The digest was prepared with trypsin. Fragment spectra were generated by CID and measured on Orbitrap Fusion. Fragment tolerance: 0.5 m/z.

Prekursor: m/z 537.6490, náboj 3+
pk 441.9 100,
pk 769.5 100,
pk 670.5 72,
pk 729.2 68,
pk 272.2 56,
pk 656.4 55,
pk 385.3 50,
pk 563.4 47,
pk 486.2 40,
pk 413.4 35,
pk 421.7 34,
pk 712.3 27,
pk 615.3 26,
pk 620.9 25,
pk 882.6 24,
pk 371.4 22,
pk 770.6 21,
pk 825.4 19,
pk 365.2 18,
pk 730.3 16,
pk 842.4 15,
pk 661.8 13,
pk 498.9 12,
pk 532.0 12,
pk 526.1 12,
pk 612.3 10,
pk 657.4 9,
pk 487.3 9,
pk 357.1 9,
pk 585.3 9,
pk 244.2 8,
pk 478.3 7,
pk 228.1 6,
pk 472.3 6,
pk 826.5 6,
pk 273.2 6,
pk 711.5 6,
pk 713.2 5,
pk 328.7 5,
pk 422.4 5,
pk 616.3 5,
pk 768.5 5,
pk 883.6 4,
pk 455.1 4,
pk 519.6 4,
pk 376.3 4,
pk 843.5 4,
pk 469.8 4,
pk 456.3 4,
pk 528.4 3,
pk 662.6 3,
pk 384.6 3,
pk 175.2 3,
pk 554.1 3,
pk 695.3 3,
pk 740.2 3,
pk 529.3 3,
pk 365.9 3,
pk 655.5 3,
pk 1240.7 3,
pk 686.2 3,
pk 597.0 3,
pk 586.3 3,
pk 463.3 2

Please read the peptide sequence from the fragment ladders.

Converting the precursor at m/z 537.6490 (3+) to neutral mass gives 1609.925 Da.

Starting from water plus a proton (19.018), the y series reads from the C-terminus:
y1 175.2: +156.2 = R
y2 272.2: +97.0 = P
y4 486.2: +214.0 = perhaps D + V, or L/I + T (order unknown)
y5 615.3: +129.1 = E
y6 729.2: +113.9 = N
y7 842.4: +113.2 = L/I
Gap between the last y ion and the whole peptide (MH+): 768.5 = an unassigned stretch

Stepping through the b ions from the N-terminus, beginning from a proton (1.007):
b? 585.3: +584.3 = an unassigned stretch
b? 656.4: +71.1 = A
b? 769.5: +113.1 = L/I
b? 882.6: +113.1 = L/I
b? 1240.7: +358.1 = an unassigned stretch
Whole peptide (MH+, less water) minus the last b ion: 352.2 = an unassigned stretch

Across the two ladders, b 1240.7 to the complement of y 486.2: 115.0 = D
Across the two ladders, b 1240.7 to the complement of y 272.2: 99.0 = V

Putting the steps together: [gap 584.3]ALLNEDVPR. This is not a full sequence. Any L could be I.

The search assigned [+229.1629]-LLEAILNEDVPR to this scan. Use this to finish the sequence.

Gap 584.3 -> [+229.1629]-LLE (584.374)
Total: 1609.924 Da calculated, 1609.925 Da from the precursor.

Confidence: very strong, 99%
Fragment matches: 175.2 y1; 272.2 y2; 486.2 y4; 615.3 y5; 729.2 y6; 365.2 y6++; 842.4 y7; 421.7 y7++; 478.3 y8++; 585.3 b3; 656.4 b4; 769.5 b5; 385.3 b5++; 882.6 b6; 441.9 b6++; 498.9 b7++; 563.4 b8++; 1240.7 b9; 620.9 b9++; 670.5 b10++; 712.3 y6-NH3; 825.4 y7-NH3; 487.3 y4 isotope; 586.3 b3 isotope; 616.3 y5 isotope; 657.4 b4 isotope; 713.2 y6-NH3 isotope; 730.3 y6 isotope; 770.6 b5 isotope; 826.5 y7-NH3 isotope; 843.5 y7 isotope; 883.6 b6 isotope